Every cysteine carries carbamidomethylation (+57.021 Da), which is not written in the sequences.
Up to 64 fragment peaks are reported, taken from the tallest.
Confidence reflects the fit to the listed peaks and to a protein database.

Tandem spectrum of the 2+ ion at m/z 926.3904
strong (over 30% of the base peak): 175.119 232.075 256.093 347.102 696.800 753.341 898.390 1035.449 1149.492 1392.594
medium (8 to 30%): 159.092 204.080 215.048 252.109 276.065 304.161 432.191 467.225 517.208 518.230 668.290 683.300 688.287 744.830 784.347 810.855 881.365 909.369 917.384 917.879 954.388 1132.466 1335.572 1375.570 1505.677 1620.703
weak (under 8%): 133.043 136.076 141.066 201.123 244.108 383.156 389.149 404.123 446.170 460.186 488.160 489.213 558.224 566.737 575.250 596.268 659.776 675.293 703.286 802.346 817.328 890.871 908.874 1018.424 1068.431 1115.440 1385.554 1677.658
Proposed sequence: ACDIGWNHNTSEYER (prob. 99%)
Formula: C77H110N24O28S | Intensity explained: 90% | Cleavages seen: 14 of 14 | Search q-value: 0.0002 | Precursor neutral mass: 1850.766 Da | Residues whose order the peaks leave open: none
Annotation:
imm C(cam): 133.043
imm Y: 136.076
imm W: 159.092
y1: 175.119
a2: 204.080
b2: 232.075
internal GW: 244.108
internal NH: 252.109
internal CD: 276.065
y2: 304.161
b3: 347.102
internal CDI: 389.149
a4: 432.191
internal CDIG: 446.170
b4: 460.186
y3: 467.225
a5: 489.213
b5: 517.208
y8(2+): 518.230
y9-NH3(2+): 566.737
y9(2+): 575.250
y4: 596.268
y10-NH3(2+): 659.776
y10(2+): 668.290
a6: 675.293
y5: 683.300
y11-NH3(2+): 688.287
y11(2+): 696.800
b6: 703.286
y12-NH3(2+): 744.830
y12(2+): 753.341
y6: 784.347
y13-NH3(2+): 802.346
y13(2+): 810.855
b7: 817.328
y7-NH3: 881.365
y14(2+): 890.871
y7: 898.390
precursor-H2O(2+): 917.384
precursor-NH3(2+): 917.879
b8: 954.388
y8-NH3: 1018.424
y8: 1035.449
b9: 1068.431
y9-NH3: 1132.466
y9: 1149.492
y10: 1335.572
y11-NH3: 1375.570
b12: 1385.554
y11: 1392.594
y12: 1505.677
y13: 1620.703
b14: 1677.658

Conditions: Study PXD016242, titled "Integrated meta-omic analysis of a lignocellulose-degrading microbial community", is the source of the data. Recorded for this sample: organism: SEM1b microbial consortium (Ruminiclostridium thermocellum, Coprothermobacter proteolyticus, Methanothermobacter thermautotrophicus and others); material: cells from culture; medium: spruce cellulose medium; time: 23 h. Proteolytic enzyme: trypsin. Tandem mass spectra were obtained on Q Exactive by means of HCD fragmentation.